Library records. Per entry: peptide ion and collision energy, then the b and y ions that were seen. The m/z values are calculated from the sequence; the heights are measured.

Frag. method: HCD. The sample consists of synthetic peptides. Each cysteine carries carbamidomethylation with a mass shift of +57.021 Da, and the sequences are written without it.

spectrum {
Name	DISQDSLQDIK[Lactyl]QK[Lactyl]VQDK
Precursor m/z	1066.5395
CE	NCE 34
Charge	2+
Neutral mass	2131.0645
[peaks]
147.11 ... 88 (y1)
229.12 ... 87 (b2)
262.14 ... 91 (y2)
316.15 ... 34 (b3)
390.20 ... 87 (y3)
444.21 ... 42 (b4)
489.27 ... 69 (y4)
689.38 ... 62 (y5)
1017.56 ... 100 (y7)
1245.67 ... 40 (y9)
1373.73 ... 36 (y10)
1486.81 ... 35 (y11)
}

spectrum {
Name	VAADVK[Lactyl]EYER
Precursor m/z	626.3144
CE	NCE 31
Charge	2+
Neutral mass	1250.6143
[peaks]
171.11 ... 100 (b2)
175.12 ... 25 (y1)
242.15 ... 17 (b3)
304.16 ... 8 (y2)
357.18 ... 31 (b4)
398.70 ... 7 (y5(2+))
448.23 ... 11 (y6(2+))
456.25 ... 3 (b5)
467.22 ... 20 (y3)
505.74 ... 3 (y7(2+))
541.26 ... 4 (y8(2+))
576.78 ... 2 (y9(2+))
596.27 ... 39 (y4)
656.36 ... 1 (b6)
796.38 ... 69 (y5)
895.45 ... 34 (y6)
1010.48 ... 46 (y7)
1077.51 ... 1 (b9)
1081.52 ... 75 (y8)
1152.55 ... 33 (y9)
}

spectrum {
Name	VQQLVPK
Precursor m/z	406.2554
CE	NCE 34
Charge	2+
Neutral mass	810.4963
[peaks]
147.11 ... 15 (y1)
228.13 ... 15 (b2)
244.17 ... 100 (y2)
343.23 ... 10 (y3)
356.19 ... 9 (b3)
456.32 ... 3 (y4)
469.28 ... 6 (b4)
568.35 ... 2 (b5)
584.38 ... 8 (y5)
712.44 ... 6 (y6)
}

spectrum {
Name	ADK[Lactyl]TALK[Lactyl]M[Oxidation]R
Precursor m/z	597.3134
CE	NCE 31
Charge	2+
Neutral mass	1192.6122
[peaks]
175.12 ... 94 (y1)
187.07 ... 24 (b2)
318.18 ... 1 (y4(2+))
322.15 ... 25 (y2)
387.19 ... 69 (b3)
488.24 ... 8 (b4)
504.28 ... 17 (y7(2+))
510.26 ... 8 (b8(2+))
522.27 ... 40 (y3)
635.35 ... 40 (y4)
706.39 ... 78 (y5)
807.44 ... 100 (y6)
1007.56 ... 9 (y7)
}

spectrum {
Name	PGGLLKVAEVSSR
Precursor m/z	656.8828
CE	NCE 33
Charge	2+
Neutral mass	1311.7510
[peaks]
155.08 ... 24 (b2)
175.12 ... 100 (y1)
212.10 ... 74 (b3)
262.15 ... 15 (y2)
325.19 ... 92 (b4)
433.26 ... 16 (b9(2+))
438.27 ... 60 (b5)
577.29 ... 11 (y5)
648.33 ... 44 (y6)
}

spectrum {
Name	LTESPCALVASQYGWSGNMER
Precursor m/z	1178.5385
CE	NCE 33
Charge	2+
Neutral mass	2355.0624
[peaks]
175.12 ... 16 (y1)
215.14 ... 8 (b2)
304.16 ... 4 (y2)
344.18 ... 2 (b3)
431.21 ... 4 (b4)
435.20 ... 5 (y3)
549.24 ... 2 (y4)
606.27 ... 12 (y5)
688.30 ... 1 (b6)
693.30 ... 25 (y6)
693.30 ... 25 (y12(2+))
759.33 ... 8 (b7)
872.42 ... 4 (b8)
879.38 ... 10 (y7)
936.40 ... 33 (y8)
963.44 ... 1 (y17(2+))
971.49 ... 3 (b9)
1099.46 ... 31 (y9)
1227.52 ... 16 (y10)
1314.55 ... 55 (y11)
1385.59 ... 100 (y12)
1484.66 ... 52 (y13)
1597.74 ... 26 (y14)
1668.78 ... 13 (y15)
1828.81 ... 5 (y16)
1925.86 ... 12 (y17)
}

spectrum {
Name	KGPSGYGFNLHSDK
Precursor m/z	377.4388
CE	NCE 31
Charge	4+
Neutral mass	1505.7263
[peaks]
147.11 ... 35 (y1)
185.61 ... 1 (b4(2+))
186.12 ... 16 (b2)
214.12 ... 1 (b5(2+))
283.18 ... 2 (b3)
287.48 ... 1 (y7(3+))
324.16 ... 2 (b7(2+))
349.17 ... 20 (y3)
357.18 ... 22 (y6(2+))
360.84 ... 4 (y9(3+))
370.21 ... 7 (b4)
408.86 ... 4 (y11(3+))
427.23 ... 69 (b5)
430.72 ... 16 (y7(2+))
441.21 ... 1 (y12(3+))
454.21 ... 2 (b13(3+))
459.23 ... 100 (y8(2+))
486.23 ... 28 (y4)
540.76 ... 7 (y9(2+))
590.29 ... 16 (b6)
599.31 ... 16 (y5)
612.79 ... 2 (y11(2+))
647.31 ... 2 (b7)
713.36 ... 39 (y6)
860.43 ... 1 (y7)
917.45 ... 8 (y8)
}

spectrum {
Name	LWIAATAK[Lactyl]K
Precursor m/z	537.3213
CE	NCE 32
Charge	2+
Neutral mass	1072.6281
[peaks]
147.11 ... 19 (y1)
300.17 ... 100 (b2)
347.23 ... 14 (y2)
387.74 ... 3 (y7(2+))
413.25 ... 5 (b3)
418.27 ... 10 (y3)
480.78 ... 2 (y8(2+))
484.29 ... 2 (b4)
519.31 ... 24 (y4)
555.33 ... 1 (b5)
590.35 ... 24 (y5)
661.39 ... 48 (y6)
774.47 ... 63 (y7)
960.55 ... 2 (y8)
}

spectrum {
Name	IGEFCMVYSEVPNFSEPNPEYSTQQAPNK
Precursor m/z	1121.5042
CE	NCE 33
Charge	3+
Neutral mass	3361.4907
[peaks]
147.11 ... 19 (y1)
261.16 ... 15 (y2)
300.16 ... 13 (b3)
358.21 ... 100 (y3)
429.25 ... 38 (y4)
557.30 ... 10 (y5)
631.80 ... 22 (y11(2+))
685.36 ... 13 (y6)
738.29 ... 17 (b6)
786.41 ... 16 (y7)
837.36 ... 22 (b7)
873.44 ... 44 (y8)
1000.43 ... 18 (b8)
1036.51 ... 41 (y9)
1165.55 ... 10 (y10)
1216.50 ... 15 (b10)
1262.60 ... 75 (y11)
1263.57 ... 67 (y22(2+))
1315.57 ... 13 (b11)
1378.63 ... 11 (y24(2+))
1473.70 ... 64 (y13)
}

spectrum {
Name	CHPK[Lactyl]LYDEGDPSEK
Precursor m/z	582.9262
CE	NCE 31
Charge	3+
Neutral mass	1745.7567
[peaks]
147.11 ... 14 (y1)
230.62 ... 6 (y4(2+))
276.16 ... 7 (y2)
288.14 ... 1 (y5(2+))
363.19 ... 12 (y3)
438.68 ... 1 (y8(2+))
460.24 ... 100 (y4)
493.72 ... 2 (b7(2+))
520.21 ... 1 (y9(2+))
575.27 ... 15 (y5)
632.29 ... 36 (y6)
725.34 ... 2 (y12(2+))
761.33 ... 19 (y7)
800.83 ... 1 (b13(2+))
871.41 ... 1 (b6)
876.36 ... 38 (y8)
1039.42 ... 13 (y9)
1115.48 ... 1 (b8)
1172.50 ... 2 (b9)
}

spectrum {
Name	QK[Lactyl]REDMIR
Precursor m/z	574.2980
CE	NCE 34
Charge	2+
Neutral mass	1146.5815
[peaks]
175.12 ... 100 (y1)
288.20 ... 86 (y2)
329.18 ... 7 (b2)
419.24 ... 28 (y3)
534.27 ... 36 (y4)
663.31 ... 12 (y5)
}